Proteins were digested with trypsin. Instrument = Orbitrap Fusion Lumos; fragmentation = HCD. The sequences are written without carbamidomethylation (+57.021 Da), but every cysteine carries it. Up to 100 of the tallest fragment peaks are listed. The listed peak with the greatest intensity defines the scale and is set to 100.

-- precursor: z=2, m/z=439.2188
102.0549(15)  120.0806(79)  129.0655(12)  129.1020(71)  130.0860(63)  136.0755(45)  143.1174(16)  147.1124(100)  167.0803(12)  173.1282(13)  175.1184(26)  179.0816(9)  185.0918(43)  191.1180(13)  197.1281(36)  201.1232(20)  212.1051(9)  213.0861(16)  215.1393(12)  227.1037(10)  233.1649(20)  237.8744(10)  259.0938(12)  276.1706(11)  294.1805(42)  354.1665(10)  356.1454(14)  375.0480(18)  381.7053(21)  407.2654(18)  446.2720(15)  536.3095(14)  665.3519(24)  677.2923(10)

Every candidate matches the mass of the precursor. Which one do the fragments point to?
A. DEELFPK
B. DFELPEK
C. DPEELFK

Answer: C, DPEELFK. The counts of b and y ions that match are 2 for A, 2 for B and 7 for C.

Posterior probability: 99%
Annotation:
| m/z | ion |
|---|---|
| 102.0549 | imm(E) |
| 120.0806 | imm(F) |
| 129.1020 | y1-H2O |
| 130.0860 | y1-NH3 |
| 147.1124 | y1 |
| 185.0918 | a2 |
| 213.0861 | b2 |
| 227.1037 | internal PE |
| 259.0938 | internal EE |
| 276.1706 | y2-H2O |
| 294.1805 | y2 |
| 356.1454 | internal PEE |
| 381.7053 | y6^2 |
| 407.2654 | y3 |
| 536.3095 | y4 |
| 665.3519 | y5 |